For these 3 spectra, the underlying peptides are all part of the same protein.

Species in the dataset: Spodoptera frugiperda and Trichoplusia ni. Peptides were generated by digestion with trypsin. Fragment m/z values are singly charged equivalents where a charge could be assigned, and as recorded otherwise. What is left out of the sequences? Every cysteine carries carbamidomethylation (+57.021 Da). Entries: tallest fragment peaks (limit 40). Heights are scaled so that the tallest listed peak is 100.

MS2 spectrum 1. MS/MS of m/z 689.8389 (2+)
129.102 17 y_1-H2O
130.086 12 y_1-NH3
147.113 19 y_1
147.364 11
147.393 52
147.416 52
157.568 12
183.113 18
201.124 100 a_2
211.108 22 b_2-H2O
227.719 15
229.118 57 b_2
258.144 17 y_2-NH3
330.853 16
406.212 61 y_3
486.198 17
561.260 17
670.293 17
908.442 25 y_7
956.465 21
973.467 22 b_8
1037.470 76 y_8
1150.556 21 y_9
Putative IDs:
1. EVIEQM[+15.9949]NIMQK, near certain

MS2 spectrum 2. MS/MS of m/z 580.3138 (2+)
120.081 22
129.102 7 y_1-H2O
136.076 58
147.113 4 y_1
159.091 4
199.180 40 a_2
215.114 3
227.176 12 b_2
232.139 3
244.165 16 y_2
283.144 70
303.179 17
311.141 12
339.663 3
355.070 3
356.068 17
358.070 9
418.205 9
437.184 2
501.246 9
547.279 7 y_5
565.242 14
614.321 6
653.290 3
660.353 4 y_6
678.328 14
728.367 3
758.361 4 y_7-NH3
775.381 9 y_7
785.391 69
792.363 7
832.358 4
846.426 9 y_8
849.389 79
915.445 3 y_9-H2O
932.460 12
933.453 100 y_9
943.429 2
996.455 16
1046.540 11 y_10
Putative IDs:
1. LLSADLSSEPK, near certain

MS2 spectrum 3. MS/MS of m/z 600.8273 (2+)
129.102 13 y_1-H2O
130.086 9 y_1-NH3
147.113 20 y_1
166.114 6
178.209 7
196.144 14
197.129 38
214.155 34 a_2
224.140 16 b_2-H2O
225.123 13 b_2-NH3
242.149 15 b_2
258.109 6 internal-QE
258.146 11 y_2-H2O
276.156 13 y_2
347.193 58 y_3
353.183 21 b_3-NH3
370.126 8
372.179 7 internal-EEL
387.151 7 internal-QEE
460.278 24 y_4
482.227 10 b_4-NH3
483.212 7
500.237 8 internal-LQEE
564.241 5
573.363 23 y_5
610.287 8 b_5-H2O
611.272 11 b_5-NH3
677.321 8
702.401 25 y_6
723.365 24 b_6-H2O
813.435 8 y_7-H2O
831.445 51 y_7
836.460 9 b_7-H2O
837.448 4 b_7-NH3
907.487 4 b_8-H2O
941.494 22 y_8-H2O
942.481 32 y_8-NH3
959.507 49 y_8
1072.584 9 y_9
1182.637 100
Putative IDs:
1. QLQEELIAEK, near certain

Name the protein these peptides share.
Unconventional myosin-Va isoform X1 (LOC113499869, A0A7E5W6V9, Trichoplusia ni).